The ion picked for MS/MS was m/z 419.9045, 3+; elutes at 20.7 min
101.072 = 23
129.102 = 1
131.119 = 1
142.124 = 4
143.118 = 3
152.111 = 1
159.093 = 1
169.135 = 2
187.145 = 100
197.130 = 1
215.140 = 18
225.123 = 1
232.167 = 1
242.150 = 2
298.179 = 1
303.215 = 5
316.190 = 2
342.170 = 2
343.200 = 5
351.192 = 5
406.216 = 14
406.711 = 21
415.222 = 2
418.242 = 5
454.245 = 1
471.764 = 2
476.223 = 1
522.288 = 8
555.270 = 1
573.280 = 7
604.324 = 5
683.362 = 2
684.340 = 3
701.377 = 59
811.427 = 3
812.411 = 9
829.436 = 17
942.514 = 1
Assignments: 303.215: y2; 152.111: y2(2+); 418.242: y3; 604.324: y4; 701.377: y5; 351.192: y5(2+); 829.436: y6; 415.222: y6(2+); 942.514: y7; 471.764: y7(2+); 522.288: y8(2+); 215.140: b2; 316.190: b3; 129.102: y1-18; 683.362: y5-18; 811.427: y6-18; 812.411: y6-17; 406.216: y6-18(2+); 406.711: y6-17(2+); 197.130: b2-18; 298.179: b3-18; 187.145: a2; 242.150: internal IQ; 343.200: internal TIQ; 555.270: internal PWDR; 101.072: immonium Q; 159.093: immonium W
Proposed sequence: TITIQPWDRK
Match probability: 99%
Elemental formula: C57H92N16O16 | Monoisotopic mass: 1256.6877 Da | Bond coverage: 7 of 9 | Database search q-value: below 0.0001 | Protein: Ribosome-recycling factor (frr, A0A4P6HIY7) | Protein positions: 63-72

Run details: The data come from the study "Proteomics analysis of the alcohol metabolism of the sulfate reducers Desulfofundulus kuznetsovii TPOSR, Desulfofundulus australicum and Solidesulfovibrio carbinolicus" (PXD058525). Experimental condition: material: cells; genotype: wild type; treatment: electron donor: ethanol; dose: 20 mM; medium: sulfate basal medium with cobalt and vitamin B12; time: mid-exponential phase. Enzyme: trypsin. Instrument = Orbitrap Exploris 480; fragmentation = HCD.